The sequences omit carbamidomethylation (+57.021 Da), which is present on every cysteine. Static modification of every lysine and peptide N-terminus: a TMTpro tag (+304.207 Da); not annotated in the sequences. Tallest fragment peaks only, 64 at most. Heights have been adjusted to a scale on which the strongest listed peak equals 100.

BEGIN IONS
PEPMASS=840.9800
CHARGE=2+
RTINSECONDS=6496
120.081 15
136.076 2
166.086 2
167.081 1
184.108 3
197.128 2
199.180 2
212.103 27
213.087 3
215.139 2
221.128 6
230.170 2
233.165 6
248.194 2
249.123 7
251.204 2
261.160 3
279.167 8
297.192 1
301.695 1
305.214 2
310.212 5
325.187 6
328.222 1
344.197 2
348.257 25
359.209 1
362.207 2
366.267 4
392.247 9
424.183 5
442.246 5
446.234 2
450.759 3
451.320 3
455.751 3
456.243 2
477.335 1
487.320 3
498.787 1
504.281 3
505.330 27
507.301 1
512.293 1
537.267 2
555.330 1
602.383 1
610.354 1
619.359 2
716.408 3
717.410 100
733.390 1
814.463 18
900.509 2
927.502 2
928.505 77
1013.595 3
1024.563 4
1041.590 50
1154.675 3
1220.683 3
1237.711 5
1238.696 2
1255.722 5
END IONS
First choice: SLPDPNLITFLF
Assignment confidence: 0.99
Could also be: none
Modifications: only the fixed ones
Molecular formula: C75[13C]7H126N14[15N]2O21
Calculated mass: 1679.9459 Da
Precursor error: -0.3 ppm
Intensity explained: 83%
Bond coverage: 11 of 11
Protein match: Active breakpoint cluster region-related protein (Abr, A0A0G2JTR4)
Species: Rattus norvegicus
Cleavage: one end was not made by the enzyme
Labelled peaks: 166.086 y1 +F; 279.167 y2 +L; 392.247 b1 +S; 505.330 b2 +L; 602.383 b3 +P; 717.410 b4 +D; 814.463 b5 +P; 928.505 b6 +N; 1041.590 b7 +L; 1154.675 b8 +I; 1255.722 b9 +T; 261.160 y2-18; 487.320 b2-18; 1024.563 b7-17; 1237.711 b9-18; 1238.696 b9-17; 477.335 a2; 900.509 a6; 1013.595 a7; 184.108 int(PN-28); 197.128 int(IT-18); 212.103 int(PN); 213.087 int(PD); 215.139 int(IT); 221.128 int(TF-28); 249.123 int(TF); 310.212 int(LIT-18); 325.187 int(PNL); 328.222 int(LIT); 344.197 int(ITF-18); 362.207 int(ITF); 424.183 int(PDPN); 537.267 int(PDPNL); 120.081 imm F; 305.214 intact tag

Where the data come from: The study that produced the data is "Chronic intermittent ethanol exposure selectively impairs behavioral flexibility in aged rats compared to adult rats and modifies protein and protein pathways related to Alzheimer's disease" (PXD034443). The material is from Rattus norvegicus. Experimental condition: material: hippocampus; time: aged (70 weeks old at start); tmt mix: ethanol gavage and water gavage rats; fraction: 14. Enzyme used for proteolysis: trypsin. Acquired on Q Exactive HF.